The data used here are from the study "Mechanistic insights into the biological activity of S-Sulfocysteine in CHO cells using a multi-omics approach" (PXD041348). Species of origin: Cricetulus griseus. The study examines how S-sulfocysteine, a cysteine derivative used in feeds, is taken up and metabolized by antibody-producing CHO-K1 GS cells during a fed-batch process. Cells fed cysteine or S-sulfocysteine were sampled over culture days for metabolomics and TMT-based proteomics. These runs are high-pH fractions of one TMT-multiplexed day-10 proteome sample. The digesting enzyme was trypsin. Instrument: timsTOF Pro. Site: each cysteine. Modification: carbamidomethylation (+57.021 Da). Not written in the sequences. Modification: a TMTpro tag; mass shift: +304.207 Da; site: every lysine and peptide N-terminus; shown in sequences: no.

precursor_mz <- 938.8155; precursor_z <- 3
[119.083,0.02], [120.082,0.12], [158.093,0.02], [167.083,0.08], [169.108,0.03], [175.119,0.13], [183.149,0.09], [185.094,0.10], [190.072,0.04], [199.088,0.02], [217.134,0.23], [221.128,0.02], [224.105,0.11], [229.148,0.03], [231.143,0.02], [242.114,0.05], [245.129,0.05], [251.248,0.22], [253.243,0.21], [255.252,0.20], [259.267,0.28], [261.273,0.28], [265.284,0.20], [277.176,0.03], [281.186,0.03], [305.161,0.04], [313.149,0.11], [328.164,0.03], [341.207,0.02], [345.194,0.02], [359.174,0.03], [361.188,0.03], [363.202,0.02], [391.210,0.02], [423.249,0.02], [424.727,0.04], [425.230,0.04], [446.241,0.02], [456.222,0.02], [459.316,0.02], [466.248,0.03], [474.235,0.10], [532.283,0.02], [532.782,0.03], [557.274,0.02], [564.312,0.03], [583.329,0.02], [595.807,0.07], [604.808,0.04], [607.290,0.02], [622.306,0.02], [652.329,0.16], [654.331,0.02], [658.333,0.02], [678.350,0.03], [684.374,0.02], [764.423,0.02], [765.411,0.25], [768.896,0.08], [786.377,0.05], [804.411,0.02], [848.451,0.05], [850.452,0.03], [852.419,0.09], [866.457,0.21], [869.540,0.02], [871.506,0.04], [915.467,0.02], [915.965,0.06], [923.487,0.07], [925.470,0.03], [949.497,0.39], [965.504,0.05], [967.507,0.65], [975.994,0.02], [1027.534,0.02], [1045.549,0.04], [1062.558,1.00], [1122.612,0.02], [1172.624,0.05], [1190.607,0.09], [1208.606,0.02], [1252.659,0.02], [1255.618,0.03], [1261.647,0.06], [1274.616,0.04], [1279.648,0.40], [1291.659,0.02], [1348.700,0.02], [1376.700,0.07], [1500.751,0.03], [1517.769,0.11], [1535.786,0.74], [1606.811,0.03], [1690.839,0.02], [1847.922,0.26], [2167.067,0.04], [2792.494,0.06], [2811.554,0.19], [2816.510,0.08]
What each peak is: 175.119 y1, 564.312 y4, 678.350 y5, 852.419 y7, 965.504 y8, 1062.558 y9, 1190.607 y10, 595.807 y10^2+, 1291.659 y11, 1535.786 y13, 1606.811 y14, 1847.922 y17, 652.329 b3, 765.411 b4, 866.457 b5, 967.507 b6, 1208.606 b9, 1279.648 b10, 1376.700 b11, 158.093 y1-NH3, 305.161 y2-NH3, 1274.616 y11-NH3, 1517.769 y13-H2O, 915.467 y17-H2O^2+, 915.965 y17-NH3^2+, 848.451 b5-H2O, 949.497 b6-H2O, 1261.647 b10-H2O, 1348.700 a11, 217.134 internal-PF-CO, 242.114 internal-PSG, 245.129 internal-PF, 313.149 internal-PSGA, 474.235 internal-PFTQ, 557.274 internal-PSGAPF, 684.374 internal-PFTQPL, 120.082 imm. F
Matches: {"MSEITTPSGAPFTQPLSSNEIFR": 0.99}
Modified residues: only the fixed ones; Monoisotopic mass: 2813.4230 Da; Precursor error: +0.6 ppm; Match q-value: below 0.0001; Measured neutral mass: 2813.425 Da